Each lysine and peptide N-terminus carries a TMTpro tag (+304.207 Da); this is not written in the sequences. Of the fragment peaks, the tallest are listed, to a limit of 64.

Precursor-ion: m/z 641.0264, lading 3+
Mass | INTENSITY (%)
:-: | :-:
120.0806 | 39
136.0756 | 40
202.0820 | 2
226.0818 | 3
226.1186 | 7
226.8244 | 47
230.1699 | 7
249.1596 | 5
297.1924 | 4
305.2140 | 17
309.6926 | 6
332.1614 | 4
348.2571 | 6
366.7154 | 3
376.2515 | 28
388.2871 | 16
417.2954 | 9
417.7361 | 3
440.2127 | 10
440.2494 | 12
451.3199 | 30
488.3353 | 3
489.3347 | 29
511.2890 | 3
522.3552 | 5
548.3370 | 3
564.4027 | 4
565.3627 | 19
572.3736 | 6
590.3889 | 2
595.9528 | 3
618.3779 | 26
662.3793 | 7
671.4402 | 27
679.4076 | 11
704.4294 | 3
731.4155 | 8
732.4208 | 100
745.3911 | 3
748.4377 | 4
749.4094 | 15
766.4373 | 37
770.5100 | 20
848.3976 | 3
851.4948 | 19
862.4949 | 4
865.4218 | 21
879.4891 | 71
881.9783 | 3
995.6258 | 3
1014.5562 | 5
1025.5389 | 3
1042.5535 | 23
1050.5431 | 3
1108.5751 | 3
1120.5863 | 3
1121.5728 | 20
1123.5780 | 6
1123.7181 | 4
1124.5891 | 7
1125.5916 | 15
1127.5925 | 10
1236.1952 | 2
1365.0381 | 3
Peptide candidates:
1. AIENFYISNNK - 99%
PTMs: only the fixed ones
Molecular formula: C75[13C]14H139N17[15N]4O25
Precursor error: -1.5 ppm
Matched intensity: 62%
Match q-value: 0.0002
Fragment assignments: 451.32 y1 +K | 565.36 y2 +N | 679.41 y3 +N | 766.44 y4 +S | 376.25 b1 +A | 489.33 b2 +I | 618.38 b3 +E | 732.42 b4 +N | 879.49 b5 +F | 1042.55 b6 +Y | 548.34 y2-17 | 662.38 y3-17 | 749.41 y4-17 | 862.49 y5-17 | 348.26 a1 | 590.39 a3 | 704.43 a4 | 851.49 a5 | 1014.56 a6 | 202.08 int(SN) | 120.08 imm F | 136.08 imm Y | 305.21 whole tag

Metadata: The proteins underwent trypsin digestion. MS used: Orbitrap Fusion Lumos.